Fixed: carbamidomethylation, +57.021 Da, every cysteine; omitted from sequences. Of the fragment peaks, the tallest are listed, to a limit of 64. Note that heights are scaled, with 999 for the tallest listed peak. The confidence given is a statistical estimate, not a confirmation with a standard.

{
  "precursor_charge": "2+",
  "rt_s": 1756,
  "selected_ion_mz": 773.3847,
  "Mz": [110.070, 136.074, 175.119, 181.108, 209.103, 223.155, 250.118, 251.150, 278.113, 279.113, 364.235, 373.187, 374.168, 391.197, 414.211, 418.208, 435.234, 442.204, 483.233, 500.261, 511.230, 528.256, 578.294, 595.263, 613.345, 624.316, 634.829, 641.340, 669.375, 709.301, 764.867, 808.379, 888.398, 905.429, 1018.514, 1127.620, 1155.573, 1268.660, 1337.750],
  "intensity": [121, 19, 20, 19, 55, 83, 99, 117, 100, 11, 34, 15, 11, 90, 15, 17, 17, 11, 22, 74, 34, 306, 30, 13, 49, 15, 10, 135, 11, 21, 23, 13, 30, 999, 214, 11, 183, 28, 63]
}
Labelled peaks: [(175.119, "y1 +R"), (435.234, "y3 +PY"), (595.263, "y4 +C"), (808.379, "y6 +VN"), (905.429, "y7 +P"), (1018.514, "y8 +I"), (1155.573, "y9 +H"), (578.294, "y9(2+)"), (1268.660, "y10 +L"), (634.829, "y10(2+)"), (278.113, "b2 +NY"), (391.197, "b3 +L"), (528.256, "b4 +H"), (641.340, "b5 +I"), (418.208, "y3-17"), (888.398, "y7-17"), (373.187, "b3-18"), (374.168, "b3-17"), (511.230, "b4-17"), (624.316, "b5-17"), (250.118, "a2"), (500.261, "a4"), (613.345, "a5"), (764.867, "parent-17(2+)"), (223.155, "LH-28 internal"), (251.150, "LH internal"), (364.235, "LHI internal"), (414.211, "YLH internal"), (110.070, "Imm-H"), (136.074, "Imm-Y")]
Best candidate: NYLHIPVNCPYR, probability 99%
Modified residues: only the fixed ones; Explained intensity: 93%; Source protein: Catalase (CAT, P04040); Organism: Homo sapiens

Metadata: Sample source (organism): Homo sapiens. The fragments were produced by HCD.